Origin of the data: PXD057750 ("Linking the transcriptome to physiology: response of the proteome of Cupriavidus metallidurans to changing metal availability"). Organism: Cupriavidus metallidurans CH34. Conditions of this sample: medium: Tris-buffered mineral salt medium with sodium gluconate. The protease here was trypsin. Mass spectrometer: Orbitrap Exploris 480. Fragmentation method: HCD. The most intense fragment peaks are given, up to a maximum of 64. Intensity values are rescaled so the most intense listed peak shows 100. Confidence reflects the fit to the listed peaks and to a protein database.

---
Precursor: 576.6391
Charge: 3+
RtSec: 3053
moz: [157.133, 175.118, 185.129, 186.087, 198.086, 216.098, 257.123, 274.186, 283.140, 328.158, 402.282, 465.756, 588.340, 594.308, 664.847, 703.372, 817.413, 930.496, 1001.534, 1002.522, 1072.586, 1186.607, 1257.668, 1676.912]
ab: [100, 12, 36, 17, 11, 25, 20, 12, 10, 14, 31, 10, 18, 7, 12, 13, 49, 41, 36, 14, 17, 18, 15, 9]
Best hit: ALNTAANAALNDADVRK
Chance of being right: 99%
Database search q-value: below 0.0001
From protein: Extra-cytoplasmic solute receptor protein (bug, Q1LFK6)
Measured neutral mass: 1726.895 Da
Ions assigned: 402.282 = y3, 588.340 = y5, 703.372 = y6, 817.413 = y7, 930.496 = y8, 465.756 = y8^2, 1001.534 = y9, 1072.586 = y10, 1186.607 = y11, 1257.668 = y12, 664.847 = y13^2, 185.129 = b2, 157.133 = a2, 186.087 = internal-AN, 198.086 = internal-NT-18, 216.098 = internal-NT, 257.123 = internal-AAN, 328.158 = internal-AANA